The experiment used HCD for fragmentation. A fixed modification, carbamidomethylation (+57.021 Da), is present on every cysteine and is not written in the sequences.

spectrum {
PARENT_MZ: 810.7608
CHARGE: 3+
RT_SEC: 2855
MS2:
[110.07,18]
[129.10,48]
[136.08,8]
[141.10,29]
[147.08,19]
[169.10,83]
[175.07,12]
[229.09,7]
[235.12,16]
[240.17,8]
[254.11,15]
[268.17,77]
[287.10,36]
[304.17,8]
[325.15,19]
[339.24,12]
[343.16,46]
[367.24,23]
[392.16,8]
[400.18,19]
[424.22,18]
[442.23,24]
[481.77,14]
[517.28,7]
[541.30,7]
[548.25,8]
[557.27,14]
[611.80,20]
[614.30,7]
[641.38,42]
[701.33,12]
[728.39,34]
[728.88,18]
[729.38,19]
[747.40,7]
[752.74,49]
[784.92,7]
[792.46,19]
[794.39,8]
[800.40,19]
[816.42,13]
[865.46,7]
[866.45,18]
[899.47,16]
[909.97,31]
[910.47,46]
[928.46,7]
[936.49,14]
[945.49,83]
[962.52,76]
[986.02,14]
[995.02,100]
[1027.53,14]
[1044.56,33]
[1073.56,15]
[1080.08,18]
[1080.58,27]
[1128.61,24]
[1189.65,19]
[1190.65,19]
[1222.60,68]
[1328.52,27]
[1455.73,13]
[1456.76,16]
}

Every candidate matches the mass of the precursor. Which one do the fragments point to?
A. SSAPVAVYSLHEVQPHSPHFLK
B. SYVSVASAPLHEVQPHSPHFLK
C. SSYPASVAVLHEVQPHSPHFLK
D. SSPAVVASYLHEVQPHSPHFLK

D, namely SSPAVVASYLHEVQPHSPHFLK. Matches (b and y ions) = 15 for A, 8 for B, 10 for C and 19 for D.

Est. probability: 99%
Fragment matches:
641.38 y(5)
865.46 y(7)
962.52 y(8)
481.77 y(8)++
1189.65 y(10)
1455.73 y(12)
728.39 y(12)++
784.92 y(13)++
866.45 y(14)++
909.97 y(15)++
945.49 y(16)++
995.02 y(17)++
1044.56 y(18)++
1080.08 y(19)++
1128.61 y(20)++
752.74 y(20)+++
175.07 b(2)
343.16 b(4)
442.23 b(5)
541.30 b(6)
129.10 y(1)-H2O
1073.56 y(9)-NH3
936.49 y(16)-H2O++
986.02 y(17)-H2O++
254.11 b(3)-H2O
325.15 b(4)-H2O
424.22 b(5)-H2O
147.08 a(2)
141.10 int(PA-CO)
169.10 int(PA)
235.12 int(PH)
268.17 int(PAV)
367.24 int(PAVV)
110.07 imm(H)
136.08 imm(Y)
910.47 y(15)++ isotope
1080.58 y(19)++ isotope
1190.65 y(10) isotope